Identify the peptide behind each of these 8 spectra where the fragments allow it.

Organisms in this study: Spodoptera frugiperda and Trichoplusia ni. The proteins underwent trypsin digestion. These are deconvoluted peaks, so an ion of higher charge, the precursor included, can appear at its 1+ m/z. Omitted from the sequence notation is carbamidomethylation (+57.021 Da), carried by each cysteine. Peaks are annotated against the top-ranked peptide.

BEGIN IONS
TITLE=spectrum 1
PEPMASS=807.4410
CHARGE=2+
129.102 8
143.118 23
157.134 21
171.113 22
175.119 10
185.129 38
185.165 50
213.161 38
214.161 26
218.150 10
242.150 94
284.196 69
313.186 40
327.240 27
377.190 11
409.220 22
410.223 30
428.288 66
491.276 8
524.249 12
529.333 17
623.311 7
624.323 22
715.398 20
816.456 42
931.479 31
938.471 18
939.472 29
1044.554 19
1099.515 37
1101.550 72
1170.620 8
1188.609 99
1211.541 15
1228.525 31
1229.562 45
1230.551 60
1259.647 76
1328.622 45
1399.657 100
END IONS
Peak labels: 129.102 is y1-H2O, 157.134 is a2, 185.129 is b2, 218.150 is y2, 242.150 is b3, 313.186 is internal AGLA, 428.288 is y4, 529.333 is y5, 715.398 is y7, 816.456 is y8, 931.479 is y9, 1044.554 is y10, 1188.609 is y12, 1259.647 is y13
Peptide matches: {"IAGLASGLDTGETPIAK": "secure"}
Modified residues: none
Precursor error: +0.2 ppm
Bond coverage: 11 of 16
Order taken from the database: I1-A2, S6-G7, G11-E12, P14-I15, A16-K17

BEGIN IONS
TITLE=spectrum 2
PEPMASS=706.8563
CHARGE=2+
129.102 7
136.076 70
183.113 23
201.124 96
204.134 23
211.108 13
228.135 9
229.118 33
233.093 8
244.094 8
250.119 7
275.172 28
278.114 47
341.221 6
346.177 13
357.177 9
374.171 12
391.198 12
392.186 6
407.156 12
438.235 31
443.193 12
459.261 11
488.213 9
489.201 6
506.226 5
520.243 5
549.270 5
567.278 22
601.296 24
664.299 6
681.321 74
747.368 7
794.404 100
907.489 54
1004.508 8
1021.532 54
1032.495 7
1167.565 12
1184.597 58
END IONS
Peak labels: 129.102 is y1-H2O, 136.076 is imm. Y, 201.124 is a2, 204.134 is y2, 211.108 is b2-H2O, 228.135 is internal NL, 229.118 is b2, 244.094 is internal NE, 250.119 is internal YN-CO, 275.172 is y3, 278.114 is internal YN, 341.221 is internal NLL, 357.177 is internal LNE, 374.171 is b3-H2O, 391.198 is internal YNL, 392.186 is b3, 407.156 is internal NEY, 438.235 is y4, 488.213 is b4-H2O, 489.201 is b4-NH3, 506.226 is b4, 520.243 is internal LNEY, 549.270 is y5-H2O, 567.278 is y5, 601.296 is b5-H2O, 664.299 is y6-NH3, 681.321 is y6, 794.404 is y7, 907.489 is y8, 1004.508 is y9-NH3, 1021.532 is y9, 1167.565 is y10-NH3, 1184.597 is y10
Peptide matches: {"EVYNLLNEYAGK": "secure"}
Modified residues: none
Precursor error: -0.2 ppm
Bond coverage: 9 of 11
Order taken from the database: E1-V2, G11-K12

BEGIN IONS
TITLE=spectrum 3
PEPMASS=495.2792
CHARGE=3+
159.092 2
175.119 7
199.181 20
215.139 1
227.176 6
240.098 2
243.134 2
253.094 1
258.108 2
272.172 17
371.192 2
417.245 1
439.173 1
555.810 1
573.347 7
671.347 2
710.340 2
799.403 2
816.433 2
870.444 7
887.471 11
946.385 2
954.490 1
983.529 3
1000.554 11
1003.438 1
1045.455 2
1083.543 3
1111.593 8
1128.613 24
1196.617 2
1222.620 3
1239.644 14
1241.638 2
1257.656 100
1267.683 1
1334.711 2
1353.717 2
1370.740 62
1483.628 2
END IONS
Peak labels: 175.119 is y1, 199.181 is a2, 215.139 is internal LE-CO, 227.176 is b2, 240.098 is internal EQ-H2O, 243.134 is internal LE, 258.108 is internal EQ, 371.192 is internal LEQ, 417.245 is y3, 555.810 is y9-H2O++, 573.347 is y4, 671.347 is y5-NH3, 799.403 is y6-NH3, 816.433 is y6, 870.444 is y7-NH3, 887.471 is y7, 983.529 is y8-NH3, 1000.554 is y8, 1111.593 is y9-NH3, 1128.613 is y9, 1239.644 is y10-H2O, 1257.656 is y10, 1353.717 is y11-NH3, 1370.740 is y11
Peptide matches: {"ILEQIAQDRLER": "secure"}
Modified residues: none
Precursor error: +0.2 ppm
Bond coverage: 9 of 11
Order taken from the database: Q7-D8, L10-E11

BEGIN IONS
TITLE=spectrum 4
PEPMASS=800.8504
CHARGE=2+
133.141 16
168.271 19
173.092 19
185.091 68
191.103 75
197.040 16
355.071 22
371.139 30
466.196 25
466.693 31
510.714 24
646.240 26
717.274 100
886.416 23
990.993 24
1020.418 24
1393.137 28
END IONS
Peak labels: 173.092 is y2-H2O, 191.103 is y2, 371.139 is b3-NH3, 646.240 is b5-NH3, 717.274 is b6-NH3, 1020.418 is b10
Peptide matches: {"QMQM[Oxidation]QAASGASTTTTA": "uncertain", "QM[Oxidation]QMQAASGASTTTTA": "outside chance"}
These differ only in where the modification sits.

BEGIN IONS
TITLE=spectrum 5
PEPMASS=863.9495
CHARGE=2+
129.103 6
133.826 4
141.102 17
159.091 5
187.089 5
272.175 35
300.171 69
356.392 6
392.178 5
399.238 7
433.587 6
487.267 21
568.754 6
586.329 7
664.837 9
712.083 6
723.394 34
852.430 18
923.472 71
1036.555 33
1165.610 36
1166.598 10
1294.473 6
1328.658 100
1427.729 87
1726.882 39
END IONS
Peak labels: 159.091 is imm. W, 272.175 is y2, 300.171 is b2, 399.238 is b3, 487.267 is y4, 586.329 is y5, 664.837 is y11++, 723.394 is y6, 852.430 is y7, 923.472 is y8, 1036.555 is y9, 1165.610 is y10, 1328.658 is y11, 1427.729 is y12
Peptide matches: {"IWVYELAEHVSQPR": "secure"}
Modified residues: none
Precursor error: +0.3 ppm
Bond coverage: 10 of 13
Order taken from the database: I1-W2, S11-Q12, P13-R14

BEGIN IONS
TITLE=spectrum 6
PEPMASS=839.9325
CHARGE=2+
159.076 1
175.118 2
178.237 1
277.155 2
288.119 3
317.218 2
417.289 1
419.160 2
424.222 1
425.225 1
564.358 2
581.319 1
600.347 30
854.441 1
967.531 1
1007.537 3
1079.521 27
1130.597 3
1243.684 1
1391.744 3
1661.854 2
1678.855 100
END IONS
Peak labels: 159.076 is b2, 175.118 is y1, 288.119 is b3, 419.160 is b4, 600.347 is y5, 854.441 is y7-NH3, 967.531 is y8-NH3, 1079.521 is b9, 1130.597 is y9-NH3, 1243.684 is y10-NH3, 1391.744 is y11, 1678.855 is prec
Peptide matches: {"SAEMLYLRDPLNTR": "uncertain", "SAEMLYIRDPLNTR": "uncertain"}
The I/L forms fit the peaks equally well.

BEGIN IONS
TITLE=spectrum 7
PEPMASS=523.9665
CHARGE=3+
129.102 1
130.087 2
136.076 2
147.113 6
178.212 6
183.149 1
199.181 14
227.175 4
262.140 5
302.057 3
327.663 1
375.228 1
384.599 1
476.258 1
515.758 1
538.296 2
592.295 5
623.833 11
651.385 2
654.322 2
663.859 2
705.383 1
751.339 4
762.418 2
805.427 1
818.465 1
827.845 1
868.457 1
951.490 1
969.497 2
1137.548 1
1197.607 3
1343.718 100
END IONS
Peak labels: 129.102 is y1-H2O, 130.087 is y1-NH3, 147.113 is y1, 199.181 is a2, 227.175 is b2, 262.140 is y2, 375.228 is y3, 623.833 is y11++, 654.322 is internal PADRVD, 805.427 is y7, 1343.718 is y12
Peptide matches: {"LLPADRVDLTTLDK": "probable"}
Modified residues: none
Precursor error: +0.2 ppm
Bond coverage: 6 of 13
Order taken from the database: A4-V7, D8-T11

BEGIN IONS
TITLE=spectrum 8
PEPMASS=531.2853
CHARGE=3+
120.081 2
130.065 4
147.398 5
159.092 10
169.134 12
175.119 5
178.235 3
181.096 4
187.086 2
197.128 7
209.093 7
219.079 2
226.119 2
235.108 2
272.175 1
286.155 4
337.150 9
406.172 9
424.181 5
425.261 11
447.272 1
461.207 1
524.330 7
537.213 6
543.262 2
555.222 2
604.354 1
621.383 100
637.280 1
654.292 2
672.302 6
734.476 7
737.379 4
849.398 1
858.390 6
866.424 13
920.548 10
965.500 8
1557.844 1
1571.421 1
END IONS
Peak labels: 159.092 is imm. W, 169.134 is internal PV-CO, 175.119 is y1, 197.128 is internal PV, 209.093 is b2-H2O, 219.079 is internal SM, 226.119 is internal PQ, 286.155 is internal VW, 337.150 is b3-H2O, 424.181 is b4-H2O, 425.261 is y3, 447.272 is internal PVLH, 524.330 is y4, 543.262 is internal PQSMV, 555.222 is b5-H2O, 604.354 is y5-NH3, 621.383 is y5, 654.292 is b6-H2O, 672.302 is b6, 920.548 is y7
Peptide matches: {"EPQSMVWLPVLHR": "secure"}
Modified residues: none
Precursor error: +0.0 ppm
Bond coverage: 5 of 12
Order taken from the database: E1-V6, W7-L8, L11-H12